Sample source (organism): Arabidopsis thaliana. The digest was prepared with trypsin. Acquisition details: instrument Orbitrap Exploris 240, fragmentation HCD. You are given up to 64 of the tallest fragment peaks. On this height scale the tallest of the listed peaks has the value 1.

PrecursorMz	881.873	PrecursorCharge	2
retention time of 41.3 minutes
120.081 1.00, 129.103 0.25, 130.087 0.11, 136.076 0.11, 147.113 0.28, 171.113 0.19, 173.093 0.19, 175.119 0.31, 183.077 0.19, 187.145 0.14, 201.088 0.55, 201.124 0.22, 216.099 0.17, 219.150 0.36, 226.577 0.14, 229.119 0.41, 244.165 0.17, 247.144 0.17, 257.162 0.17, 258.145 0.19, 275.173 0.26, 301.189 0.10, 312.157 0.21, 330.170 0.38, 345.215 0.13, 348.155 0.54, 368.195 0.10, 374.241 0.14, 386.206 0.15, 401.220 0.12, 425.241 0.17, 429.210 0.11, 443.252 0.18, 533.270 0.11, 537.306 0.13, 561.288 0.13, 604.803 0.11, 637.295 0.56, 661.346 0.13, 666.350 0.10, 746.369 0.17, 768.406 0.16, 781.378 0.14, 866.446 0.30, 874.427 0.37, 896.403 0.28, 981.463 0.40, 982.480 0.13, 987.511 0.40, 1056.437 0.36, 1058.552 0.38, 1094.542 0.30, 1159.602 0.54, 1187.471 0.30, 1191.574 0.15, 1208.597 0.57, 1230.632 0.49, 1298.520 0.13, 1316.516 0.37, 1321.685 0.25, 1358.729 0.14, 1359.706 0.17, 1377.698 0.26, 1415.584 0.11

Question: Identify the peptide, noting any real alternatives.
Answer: EAFVEMC(cam)N(deam)DEYVQK
How sure: confident

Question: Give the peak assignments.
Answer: y_1 147.113; y_2 275.173; y_3 374.241; y_4 537.306; y_5 666.350; y_6 781.378; y_7 896.403; y_8 1056.437; y_9 1187.471; y_10 1316.516; y_11 1415.584; b_2 201.088; b_3 348.155; y_1-18 129.103; y_1-17 130.087; y_2-18 257.162; y_2-17 258.145; b_2-18 183.077; a_2 173.093; imm F 120.081; imm Y 136.076

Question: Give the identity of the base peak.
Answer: The peak at m/z 120.081 comes from imm F, that is, the immonium ion of phenylalanine.